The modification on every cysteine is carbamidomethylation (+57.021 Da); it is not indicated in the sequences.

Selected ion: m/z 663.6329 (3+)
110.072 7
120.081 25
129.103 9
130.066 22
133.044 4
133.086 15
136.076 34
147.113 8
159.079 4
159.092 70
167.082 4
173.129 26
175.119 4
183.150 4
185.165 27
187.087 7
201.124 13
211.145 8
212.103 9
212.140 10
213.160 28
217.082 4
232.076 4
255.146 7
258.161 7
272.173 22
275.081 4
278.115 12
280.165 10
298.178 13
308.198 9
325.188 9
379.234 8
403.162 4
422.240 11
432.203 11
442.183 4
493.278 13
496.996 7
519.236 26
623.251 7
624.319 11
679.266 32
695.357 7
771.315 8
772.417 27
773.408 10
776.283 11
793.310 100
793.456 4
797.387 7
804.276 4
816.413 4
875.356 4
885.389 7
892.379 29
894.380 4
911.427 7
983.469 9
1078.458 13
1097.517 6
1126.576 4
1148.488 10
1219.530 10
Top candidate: GGPPLAMASEWVNCSCPR
ID confidence: 0.99
PTMs: only the fixed ones; Elemental formula: C83H129N25O26S3; Theoretical neutral mass: 1987.8703 Da; Matched intensity: 51%; Backbone bonds with an ion: 13 of 17; Taxon: Homo sapiens; Order not fixed by the main ion series: G1-P3, P4-L5, S9-E10
Assigned peaks: 793.310: y6, 159.092: Imm-W, 679.266: y5, 892.379: y7, 519.236: y4, 272.173: y2, 493.278: b6, 1078.458: y8, 422.240: b5, 776.283: y6-17, 432.203: y3, 624.319: b7, 212.103: b3, 308.198: int. PPL, 211.145: int. PL, 379.234: int. PPLA, 695.357: b8, 255.146: y2-17, 911.427: b10, 1097.517: b11, 403.162: int. SEW, 175.119: y1, 183.150: int. PL-28, 275.081: int. NC, 217.082: int. SE, 133.044: Imm-C(cam), 875.356: y7-17

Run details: The analysed material came from Homo sapiens. Peptides were produced with trypsin as the protease. Fragmented using HCD.